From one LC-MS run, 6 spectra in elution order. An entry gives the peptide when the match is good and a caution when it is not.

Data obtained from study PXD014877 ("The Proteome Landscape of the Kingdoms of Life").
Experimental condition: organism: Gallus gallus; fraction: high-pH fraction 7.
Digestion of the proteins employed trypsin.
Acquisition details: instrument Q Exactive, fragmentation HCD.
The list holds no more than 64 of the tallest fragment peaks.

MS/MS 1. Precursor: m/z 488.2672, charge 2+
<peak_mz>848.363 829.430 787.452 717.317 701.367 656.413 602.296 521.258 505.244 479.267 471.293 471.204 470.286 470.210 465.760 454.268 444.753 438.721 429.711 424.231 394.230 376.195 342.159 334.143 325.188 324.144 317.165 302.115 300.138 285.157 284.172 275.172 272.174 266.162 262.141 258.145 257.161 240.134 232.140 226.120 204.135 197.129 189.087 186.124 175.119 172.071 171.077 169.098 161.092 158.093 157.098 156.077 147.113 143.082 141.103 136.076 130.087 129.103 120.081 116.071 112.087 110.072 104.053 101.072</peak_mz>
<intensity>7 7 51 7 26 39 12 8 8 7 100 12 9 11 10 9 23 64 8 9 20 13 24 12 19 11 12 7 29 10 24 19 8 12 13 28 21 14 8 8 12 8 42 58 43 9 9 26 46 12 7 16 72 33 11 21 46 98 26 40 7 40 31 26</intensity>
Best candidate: STMK[Carbamidomethyl]PVQK 75% or something unlisted 25%
Precursor neutral mass: 974.520 Da
Fragment assignments: 101.072 immonium Q; 104.053 immonium M; 129.103 y1-H2O; 130.087 y1-NH3; 147.113 y1; 161.092 a2; 171.077 b2-H2O; 189.087 b2; 197.129 int PV; 257.161 y2-H2O; 258.145 y2-NH3; 275.172 y2; 302.115 b3-H2O; 317.165 int MK[Carbamidomethyl]; 325.188 int PVQ; 394.230 y6++; 444.753 y7++; 454.268 y4-NH3; 471.293 y4; 479.267 p-H2O++; 505.244 b4; 602.296 b5; 656.413 y5; 701.367 b6; 787.452 y6; 829.430 b7

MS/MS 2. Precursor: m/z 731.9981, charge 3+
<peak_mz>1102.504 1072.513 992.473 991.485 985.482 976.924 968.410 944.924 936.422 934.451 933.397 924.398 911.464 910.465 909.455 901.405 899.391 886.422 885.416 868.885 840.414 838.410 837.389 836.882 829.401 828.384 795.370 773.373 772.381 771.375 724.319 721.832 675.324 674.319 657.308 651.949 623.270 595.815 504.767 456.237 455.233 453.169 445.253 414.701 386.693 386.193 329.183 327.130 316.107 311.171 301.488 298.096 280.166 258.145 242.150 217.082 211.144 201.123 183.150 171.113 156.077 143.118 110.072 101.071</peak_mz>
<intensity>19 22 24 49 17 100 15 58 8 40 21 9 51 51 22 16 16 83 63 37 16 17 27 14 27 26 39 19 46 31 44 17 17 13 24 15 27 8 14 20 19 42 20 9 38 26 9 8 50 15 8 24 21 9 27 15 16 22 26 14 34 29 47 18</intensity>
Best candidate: no confident match
Precursor neutral mass: 2192.972 Da

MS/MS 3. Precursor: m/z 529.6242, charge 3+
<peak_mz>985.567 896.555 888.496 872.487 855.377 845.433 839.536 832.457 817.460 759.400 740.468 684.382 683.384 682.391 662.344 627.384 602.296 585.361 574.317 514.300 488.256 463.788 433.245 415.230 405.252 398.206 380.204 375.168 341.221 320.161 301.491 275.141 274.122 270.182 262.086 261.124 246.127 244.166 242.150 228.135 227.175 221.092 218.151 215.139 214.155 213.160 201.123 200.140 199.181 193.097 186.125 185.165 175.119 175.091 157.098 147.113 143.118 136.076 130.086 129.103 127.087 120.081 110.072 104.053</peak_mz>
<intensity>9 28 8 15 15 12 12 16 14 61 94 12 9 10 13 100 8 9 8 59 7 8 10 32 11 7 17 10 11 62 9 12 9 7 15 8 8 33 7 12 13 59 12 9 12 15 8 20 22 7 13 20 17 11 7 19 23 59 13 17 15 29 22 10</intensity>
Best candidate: AGVTC[Carbamidomethyl]IILPSENK[Carbamidomethyl]K 35% or something unlisted 65%
Precursor neutral mass: 1585.851 Da
Fragment assignments: 129.103 y1-H2O; 130.086 y1-NH3; 147.113 y1; 200.140 a3; 228.135 b3; 380.204 y6++; 602.296 b6; 662.344 y5; 759.400 y6; 872.487 y7; 985.567 y8

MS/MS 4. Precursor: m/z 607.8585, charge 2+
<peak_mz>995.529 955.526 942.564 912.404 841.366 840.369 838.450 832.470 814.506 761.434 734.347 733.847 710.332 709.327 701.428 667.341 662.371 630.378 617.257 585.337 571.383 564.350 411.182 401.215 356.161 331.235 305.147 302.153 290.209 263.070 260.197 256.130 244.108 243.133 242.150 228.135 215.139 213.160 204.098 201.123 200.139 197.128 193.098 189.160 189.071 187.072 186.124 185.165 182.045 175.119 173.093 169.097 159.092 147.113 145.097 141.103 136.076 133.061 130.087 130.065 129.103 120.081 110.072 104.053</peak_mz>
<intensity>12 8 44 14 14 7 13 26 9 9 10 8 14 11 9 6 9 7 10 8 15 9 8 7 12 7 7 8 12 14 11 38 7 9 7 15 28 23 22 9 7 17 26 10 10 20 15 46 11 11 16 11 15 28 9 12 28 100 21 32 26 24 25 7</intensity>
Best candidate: SK[Carbamidomethyl]GALAIADALK 65% or [Carbamidomethyl]-SKGALAIADALK 5% or something unlisted 30%
Too few site-determining ions to place the modification firmly.
Precursor neutral mass: 1213.702 Da
Fragment assignments for the first candidate: 129.103 y1-H2O; 130.087 y1-NH3; 147.113 y1; 256.130 b2-NH3; 260.197 y2; 331.235 y3; 401.215 b4; 564.350 y11++; 585.337 b6; 630.378 y6; 701.428 y7; 814.506 y8; 942.564 y10; 955.526 b10

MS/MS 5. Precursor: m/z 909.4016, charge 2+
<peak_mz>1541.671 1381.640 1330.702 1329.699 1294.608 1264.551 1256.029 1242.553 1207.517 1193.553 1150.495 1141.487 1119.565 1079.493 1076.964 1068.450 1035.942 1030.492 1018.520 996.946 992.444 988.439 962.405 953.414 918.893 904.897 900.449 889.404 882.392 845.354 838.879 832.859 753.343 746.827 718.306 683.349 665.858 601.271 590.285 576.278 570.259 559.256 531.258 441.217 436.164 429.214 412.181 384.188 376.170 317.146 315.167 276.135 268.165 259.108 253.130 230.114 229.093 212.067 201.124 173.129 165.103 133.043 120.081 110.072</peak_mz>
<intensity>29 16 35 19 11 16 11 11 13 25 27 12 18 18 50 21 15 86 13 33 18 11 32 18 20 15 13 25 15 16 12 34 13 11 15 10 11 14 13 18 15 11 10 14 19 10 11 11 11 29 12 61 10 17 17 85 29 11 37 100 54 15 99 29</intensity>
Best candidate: FQC[Carbamidomethyl]STYPSYLEYMK picked at isotope +1 99%
PTMs: carbamidomethylation on C3 | Calculated monoisotopic mass: 1815.7848 Da | Explained intensity: 29% | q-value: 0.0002 | Protein's organism: Gallus gallus | Precursor neutral mass: 1816.789 Da (M+1 peak)
Fragment assignments: 120.081 immonium F; 133.043 immonium C(cam); 259.108 b2-NH3; 276.135 b2; 436.164 b3; 441.217 y3; 570.259 y4; 590.285 int PSYLE; 683.349 y5; 753.343 int PSYLEY; 1030.492 y8; 1193.553 y9; 1294.608 y10; 1381.640 y11; 1541.671 y12

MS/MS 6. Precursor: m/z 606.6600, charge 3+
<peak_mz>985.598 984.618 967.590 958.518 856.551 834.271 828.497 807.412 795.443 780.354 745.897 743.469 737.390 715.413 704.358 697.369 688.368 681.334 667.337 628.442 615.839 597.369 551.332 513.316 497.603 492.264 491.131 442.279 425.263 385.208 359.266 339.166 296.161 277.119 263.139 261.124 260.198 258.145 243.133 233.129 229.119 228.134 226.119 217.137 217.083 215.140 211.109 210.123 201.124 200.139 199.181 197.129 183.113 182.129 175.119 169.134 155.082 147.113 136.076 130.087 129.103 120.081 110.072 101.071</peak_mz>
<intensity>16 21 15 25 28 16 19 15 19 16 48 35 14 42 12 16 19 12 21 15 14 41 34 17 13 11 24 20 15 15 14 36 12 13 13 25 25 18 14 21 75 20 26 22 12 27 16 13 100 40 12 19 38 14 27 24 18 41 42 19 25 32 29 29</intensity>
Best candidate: DLVPYLDK[Carbamidomethyl]LNDNTLK 70% or something unlisted 30%
Precursor neutral mass: 1816.958 Da
Fragment assignments: 129.103 y1-H2O; 130.087 y1-NH3; 136.076 immonium Y; 147.113 y1; 201.124 a2; 211.109 b2-H2O; 229.119 b2; 260.198 y2; 492.264 b8-H2O++; 497.603 y12+++; 615.839 y10++; 688.368 y11-H2O++; 697.369 y11++; 704.358 y6; 737.390 y12-NH3++; 745.897 y12++